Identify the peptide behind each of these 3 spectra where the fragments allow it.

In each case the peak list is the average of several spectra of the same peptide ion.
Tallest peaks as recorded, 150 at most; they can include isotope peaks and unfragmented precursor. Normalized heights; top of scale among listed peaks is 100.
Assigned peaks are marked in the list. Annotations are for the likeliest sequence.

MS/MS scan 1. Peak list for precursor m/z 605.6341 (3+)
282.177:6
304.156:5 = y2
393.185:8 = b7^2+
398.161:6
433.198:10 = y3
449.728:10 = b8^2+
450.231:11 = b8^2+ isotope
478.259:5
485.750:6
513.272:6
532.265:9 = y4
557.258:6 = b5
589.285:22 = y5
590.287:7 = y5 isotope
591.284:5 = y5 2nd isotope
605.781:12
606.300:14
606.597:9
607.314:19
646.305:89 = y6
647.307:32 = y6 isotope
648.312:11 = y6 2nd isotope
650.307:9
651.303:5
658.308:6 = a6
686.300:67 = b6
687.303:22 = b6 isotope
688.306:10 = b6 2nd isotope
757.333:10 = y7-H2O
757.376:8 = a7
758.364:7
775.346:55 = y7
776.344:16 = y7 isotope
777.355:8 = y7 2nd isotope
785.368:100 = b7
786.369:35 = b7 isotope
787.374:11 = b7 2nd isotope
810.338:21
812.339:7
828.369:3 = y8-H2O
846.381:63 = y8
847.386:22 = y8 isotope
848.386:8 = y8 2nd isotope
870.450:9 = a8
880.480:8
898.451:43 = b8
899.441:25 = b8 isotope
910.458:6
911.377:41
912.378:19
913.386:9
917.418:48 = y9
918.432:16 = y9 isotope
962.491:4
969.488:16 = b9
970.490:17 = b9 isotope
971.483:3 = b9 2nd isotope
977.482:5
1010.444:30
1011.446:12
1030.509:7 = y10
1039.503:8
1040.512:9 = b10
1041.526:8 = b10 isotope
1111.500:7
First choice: AREEAEVLAAEGGVEER - 99%
Elemental formula: C74H123N23O30
Residues whose order the peaks leave open: A1-A5, E16-R17

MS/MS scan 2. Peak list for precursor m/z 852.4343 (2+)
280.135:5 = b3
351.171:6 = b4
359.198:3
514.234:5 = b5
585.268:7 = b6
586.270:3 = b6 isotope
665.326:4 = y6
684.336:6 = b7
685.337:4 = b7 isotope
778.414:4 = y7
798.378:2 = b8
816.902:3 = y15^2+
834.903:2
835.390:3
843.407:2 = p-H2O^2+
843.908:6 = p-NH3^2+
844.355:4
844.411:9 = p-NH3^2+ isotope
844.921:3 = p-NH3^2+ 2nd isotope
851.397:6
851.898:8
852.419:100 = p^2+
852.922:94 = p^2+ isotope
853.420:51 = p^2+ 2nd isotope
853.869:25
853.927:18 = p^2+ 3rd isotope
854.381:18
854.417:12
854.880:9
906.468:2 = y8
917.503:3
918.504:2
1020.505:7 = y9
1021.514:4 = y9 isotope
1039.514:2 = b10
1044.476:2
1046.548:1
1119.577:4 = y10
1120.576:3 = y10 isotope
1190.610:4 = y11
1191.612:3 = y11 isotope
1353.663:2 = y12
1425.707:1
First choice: AHAAYAVNQLYQAAGR - 99%
Elemental formula: C75H114N24O22
Residues whose order the peaks leave open: H2-A3, Y11-R16

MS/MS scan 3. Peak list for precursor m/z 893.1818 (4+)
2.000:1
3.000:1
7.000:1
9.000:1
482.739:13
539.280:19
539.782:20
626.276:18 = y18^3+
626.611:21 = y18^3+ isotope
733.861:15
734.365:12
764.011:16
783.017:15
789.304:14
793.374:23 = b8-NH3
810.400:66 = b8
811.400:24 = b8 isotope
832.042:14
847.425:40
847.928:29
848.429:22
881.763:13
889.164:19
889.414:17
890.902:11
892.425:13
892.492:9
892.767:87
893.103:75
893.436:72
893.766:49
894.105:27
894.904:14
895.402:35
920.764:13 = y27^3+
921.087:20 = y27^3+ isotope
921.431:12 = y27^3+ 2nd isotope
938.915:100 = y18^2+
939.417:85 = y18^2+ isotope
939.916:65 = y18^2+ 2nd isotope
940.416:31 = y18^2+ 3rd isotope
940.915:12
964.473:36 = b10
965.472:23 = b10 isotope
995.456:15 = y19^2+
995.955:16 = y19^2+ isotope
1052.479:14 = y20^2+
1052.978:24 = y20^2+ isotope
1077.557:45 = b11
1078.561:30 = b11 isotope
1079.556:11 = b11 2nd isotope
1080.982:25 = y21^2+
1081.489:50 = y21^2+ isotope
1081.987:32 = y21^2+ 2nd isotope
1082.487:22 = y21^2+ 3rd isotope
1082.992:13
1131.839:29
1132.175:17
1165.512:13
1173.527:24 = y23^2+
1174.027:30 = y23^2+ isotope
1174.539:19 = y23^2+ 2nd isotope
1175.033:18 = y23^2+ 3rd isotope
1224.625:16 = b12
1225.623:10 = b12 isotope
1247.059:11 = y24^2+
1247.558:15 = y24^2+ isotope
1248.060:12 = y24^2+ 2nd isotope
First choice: APTQLNNAPGLFGQGNLPLASGMHHGSMYGPGSYK - 60%

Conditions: Taxonomy: Zea mays. Fragmentation method: CID.